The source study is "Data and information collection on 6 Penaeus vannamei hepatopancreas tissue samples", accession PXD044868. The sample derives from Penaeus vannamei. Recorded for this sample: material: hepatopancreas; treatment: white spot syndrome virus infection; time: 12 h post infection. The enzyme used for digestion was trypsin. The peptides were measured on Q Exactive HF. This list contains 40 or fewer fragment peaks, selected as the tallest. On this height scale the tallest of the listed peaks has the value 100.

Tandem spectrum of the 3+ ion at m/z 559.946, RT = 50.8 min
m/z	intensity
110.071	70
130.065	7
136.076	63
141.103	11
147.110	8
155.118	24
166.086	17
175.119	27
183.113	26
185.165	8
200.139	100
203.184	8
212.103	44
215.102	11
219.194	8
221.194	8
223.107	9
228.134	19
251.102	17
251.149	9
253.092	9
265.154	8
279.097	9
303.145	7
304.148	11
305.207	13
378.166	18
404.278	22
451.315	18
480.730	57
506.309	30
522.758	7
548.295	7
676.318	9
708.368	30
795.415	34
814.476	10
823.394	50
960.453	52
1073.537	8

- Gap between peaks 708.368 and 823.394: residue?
  A difference of 115.026 is observed; it matches aspartate (D), residue mass 115.027.

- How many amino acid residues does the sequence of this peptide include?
  Its length is 14 residues.

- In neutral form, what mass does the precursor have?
  1676.816 Da, the result of (m/z minus 1.00728) times 3.

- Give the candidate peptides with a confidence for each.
  1. NLVDYIHDSDFLAR | very strong

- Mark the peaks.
  a2 (200.139), imm. H (110.071), imm. Y (136.076), y8 2+ (480.730), y8 (960.453), y7 (823.394), y6 (708.368), y4 (506.309), y1 (175.119), b2 (228.134), VDY internal (378.166), DY-CO internal (251.102), VD internal (215.102), DY internal (279.097), HD internal (253.092), y11 2+ (676.318), IH internal (251.149), y9 (1073.537)

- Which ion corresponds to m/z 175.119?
  Assignment for m/z 175.119: y1, i.e. the last residue (R), charge 1+.

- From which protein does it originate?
  Mutant C-type lectin (C7M84_015419, A0A423U9P3), residues 99 to 112.

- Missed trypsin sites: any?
  Zero missed sites.

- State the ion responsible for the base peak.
  m/z 200.139 corresponds to a2, i.e. the first 2 residues (NL), charge 1+, minus CO.